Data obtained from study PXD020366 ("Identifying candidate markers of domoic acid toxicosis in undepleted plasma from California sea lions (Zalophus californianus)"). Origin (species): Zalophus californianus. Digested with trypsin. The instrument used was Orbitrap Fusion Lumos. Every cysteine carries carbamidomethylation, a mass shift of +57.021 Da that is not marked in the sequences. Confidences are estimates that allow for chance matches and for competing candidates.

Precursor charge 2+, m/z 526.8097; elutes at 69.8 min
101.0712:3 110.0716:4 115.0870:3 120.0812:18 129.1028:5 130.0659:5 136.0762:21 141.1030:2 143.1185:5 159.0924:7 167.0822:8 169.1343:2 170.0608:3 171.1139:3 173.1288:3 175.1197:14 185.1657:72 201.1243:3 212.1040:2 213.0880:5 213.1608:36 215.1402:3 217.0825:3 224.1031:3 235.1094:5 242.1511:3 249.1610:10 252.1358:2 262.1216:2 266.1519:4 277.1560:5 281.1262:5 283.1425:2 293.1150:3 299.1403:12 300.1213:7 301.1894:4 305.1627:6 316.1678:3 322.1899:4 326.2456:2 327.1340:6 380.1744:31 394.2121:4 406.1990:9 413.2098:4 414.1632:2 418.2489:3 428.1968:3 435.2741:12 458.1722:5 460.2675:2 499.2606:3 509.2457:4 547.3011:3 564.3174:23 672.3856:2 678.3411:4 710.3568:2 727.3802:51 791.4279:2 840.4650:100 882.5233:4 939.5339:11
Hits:
* LVLYELFR: very strong
Mods: none; Elemental formula: C52H81N11O12; Theoretical neutral mass: 1051.6066 Da; Precursor mass error: -1.7 ppm; Intensity explained: 67%; Bond coverage: 7 of 7; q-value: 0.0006; Protein match: T-lymphocyte activation antigen CD86 (CD86, A0A6J2CJN4); Residues: 64-71; Species: Zalophus californianus; Residues the ladder does not order: none
Peak labels:
101.0712 3 unassigned
110.0716 4 unassigned
115.0870 3 unassigned
120.0812 18 immonium F
129.1028 5 unassigned
130.0659 5 unassigned
136.0762 21 immonium Y
141.1030 2 unassigned
143.1185 5 unassigned
159.0924 7 unassigned
167.0822 8 unassigned
169.1343 2 unassigned
170.0608 3 unassigned
171.1139 3 unassigned
173.1288 3 unassigned
175.1197 14 y1
185.1657 72 a2
201.1243 3 unassigned
212.1040 2 unassigned
213.0880 5 unassigned
213.1608 36 b2
215.1402 3 unassigned
217.0825 3 unassigned
224.1031 3 unassigned
235.1094 5 unassigned
242.1511 3 unassigned
249.1610 10 internal LY-CO
252.1358 2 unassigned
262.1216 2 unassigned
266.1519 4 unassigned
277.1560 5 internal LY
281.1262 5 unassigned
283.1425 2 unassigned
293.1150 3 internal YE
299.1403 12 unassigned
300.1213 7 unassigned
301.1894 4 unassigned
305.1627 6 y2-NH3
316.1678 3 unassigned
322.1899 4 y2
326.2456 2 b3
327.1340 6 unassigned
380.1744 31 unassigned
394.2121 4 unassigned
406.1990 9 internal LYE
413.2098 4 unassigned
414.1632 2 unassigned
418.2489 3 y3-NH3
428.1968 3 unassigned
435.2741 12 y3
458.1722 5 unassigned
460.2675 2 unassigned
499.2606 3 unassigned
509.2457 4 unassigned
547.3011 3 unassigned
564.3174 23 y4
672.3856 2 unassigned
678.3411 4 unassigned
710.3568 2 y5-NH3
727.3802 51 y5
791.4279 2 unassigned
840.4650 100 y6
882.5233 4 unassigned
939.5339 11 y7